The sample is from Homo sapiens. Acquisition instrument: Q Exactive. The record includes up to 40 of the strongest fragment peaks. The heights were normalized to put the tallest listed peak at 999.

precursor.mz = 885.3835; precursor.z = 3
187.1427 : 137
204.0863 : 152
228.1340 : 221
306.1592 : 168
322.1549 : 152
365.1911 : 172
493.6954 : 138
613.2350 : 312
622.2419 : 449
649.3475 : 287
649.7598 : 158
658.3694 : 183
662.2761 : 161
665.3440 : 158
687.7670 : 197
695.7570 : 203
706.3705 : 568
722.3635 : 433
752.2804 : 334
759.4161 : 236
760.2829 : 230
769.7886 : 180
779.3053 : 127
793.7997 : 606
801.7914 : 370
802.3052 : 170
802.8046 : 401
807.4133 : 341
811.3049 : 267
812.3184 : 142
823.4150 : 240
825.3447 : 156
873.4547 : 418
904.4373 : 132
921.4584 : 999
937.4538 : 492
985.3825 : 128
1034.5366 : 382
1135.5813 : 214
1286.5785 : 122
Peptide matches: {"VQHC[+57.0215]HYC[+57.0215]GGSGM[+15.9949]ETINTGPFVMR": "98%"}
Elemental formula: C110H168N34O35S4; Calculated mass: 2653.1294 Da; Bond coverage: 14 of 22; From protein: DnaJ homolog subfamily A member 3, mitochondrial (DNAJA3, Q96EY1); Organism: Homo sapiens
Assigned peaks: b2 at 228.13, y2 at 306.16, b3 at 365.19, b11-H2O++ at 613.24, b11++ at 622.24, y5 at 649.35, b5 at 662.28, b12++ at 695.76, y6 at 706.37, b13++ at 760.28, b14-H2O++ at 801.79, b14-NH3++ at 802.31, y7 at 807.41, b6 at 825.34, y8-NH3 at 904.44, y8 at 921.46, b7 at 985.38, y9 at 1034.54, y10 at 1135.58